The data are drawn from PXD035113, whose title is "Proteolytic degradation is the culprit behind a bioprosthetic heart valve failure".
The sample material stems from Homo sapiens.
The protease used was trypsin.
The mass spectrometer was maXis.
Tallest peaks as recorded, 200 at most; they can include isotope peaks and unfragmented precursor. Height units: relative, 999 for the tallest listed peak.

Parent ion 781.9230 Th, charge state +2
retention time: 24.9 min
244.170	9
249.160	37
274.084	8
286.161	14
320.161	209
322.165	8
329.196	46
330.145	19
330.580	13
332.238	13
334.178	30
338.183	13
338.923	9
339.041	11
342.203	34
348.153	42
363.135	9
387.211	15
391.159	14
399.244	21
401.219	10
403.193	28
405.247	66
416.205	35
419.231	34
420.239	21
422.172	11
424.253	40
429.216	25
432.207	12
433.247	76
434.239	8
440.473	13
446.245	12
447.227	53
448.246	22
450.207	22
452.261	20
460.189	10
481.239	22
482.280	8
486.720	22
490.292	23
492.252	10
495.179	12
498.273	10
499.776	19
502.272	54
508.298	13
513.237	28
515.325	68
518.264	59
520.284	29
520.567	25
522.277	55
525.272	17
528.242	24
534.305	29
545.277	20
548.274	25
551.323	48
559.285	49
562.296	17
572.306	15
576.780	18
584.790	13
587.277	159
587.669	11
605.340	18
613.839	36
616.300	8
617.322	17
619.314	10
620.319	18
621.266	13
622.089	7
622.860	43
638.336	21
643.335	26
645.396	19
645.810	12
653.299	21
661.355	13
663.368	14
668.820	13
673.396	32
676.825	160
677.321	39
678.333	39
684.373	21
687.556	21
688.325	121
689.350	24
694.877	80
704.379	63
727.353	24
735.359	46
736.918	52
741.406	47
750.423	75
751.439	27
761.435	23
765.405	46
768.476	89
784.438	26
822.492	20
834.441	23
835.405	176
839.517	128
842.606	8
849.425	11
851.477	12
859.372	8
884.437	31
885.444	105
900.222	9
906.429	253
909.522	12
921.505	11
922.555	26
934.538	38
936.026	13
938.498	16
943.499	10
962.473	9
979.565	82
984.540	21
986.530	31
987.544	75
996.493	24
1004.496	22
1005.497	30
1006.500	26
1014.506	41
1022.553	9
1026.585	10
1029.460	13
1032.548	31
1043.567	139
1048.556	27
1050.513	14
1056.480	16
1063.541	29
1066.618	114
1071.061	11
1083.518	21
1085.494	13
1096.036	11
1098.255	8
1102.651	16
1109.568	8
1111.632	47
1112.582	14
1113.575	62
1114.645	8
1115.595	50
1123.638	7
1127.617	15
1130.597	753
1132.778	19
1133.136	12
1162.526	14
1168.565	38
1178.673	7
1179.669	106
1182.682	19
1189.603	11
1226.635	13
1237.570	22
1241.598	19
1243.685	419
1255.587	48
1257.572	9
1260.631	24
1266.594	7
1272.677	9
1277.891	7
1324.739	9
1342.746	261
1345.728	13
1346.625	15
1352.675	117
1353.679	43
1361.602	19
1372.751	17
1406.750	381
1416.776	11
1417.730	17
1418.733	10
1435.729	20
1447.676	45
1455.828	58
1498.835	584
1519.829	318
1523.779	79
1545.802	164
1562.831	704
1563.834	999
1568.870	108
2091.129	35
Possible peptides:
1. [+43.0058]-IYISGM[+15.9949]APRPSLAK 90%
PTMs: carbamylation on the N-terminus and oxidation on M6 | Formula: C69H115N19O20S | Precursor mass error: +1.8 ppm | Explained intensity: 45% | From protein: Vitronectin (VTN, P04004) | Order taken from the database: P8-R9, P10-K14
Annotated peaks: y5 = 515.33, y7 = 768.48, y8 = 839.52, y9 = 986.53, y10 = 1043.57, y10^2 = 522.28, y11 = 1130.60, y12 = 1243.69, y13 = 1406.75, b2 = 320.16, b3 = 433.25, b4 = 520.28, y7-17 = 751.44, y8-17 = 822.49, y9-64 = 922.56, y10-64 = 979.57, y10-64^2 = 490.29, y11-18 = 1112.58, y11-17 = 1113.58, y12-17 = 1226.64, y12-17^2 = 613.84, y13-64 = 1342.75, y13-18^2 = 694.88, b4-18 = 502.27, b5-18 = 559.29, a3 = 405.25, parent = 1562.83, SGM[+15.9949]A internal = 363.14, parent iso1 = 1563.83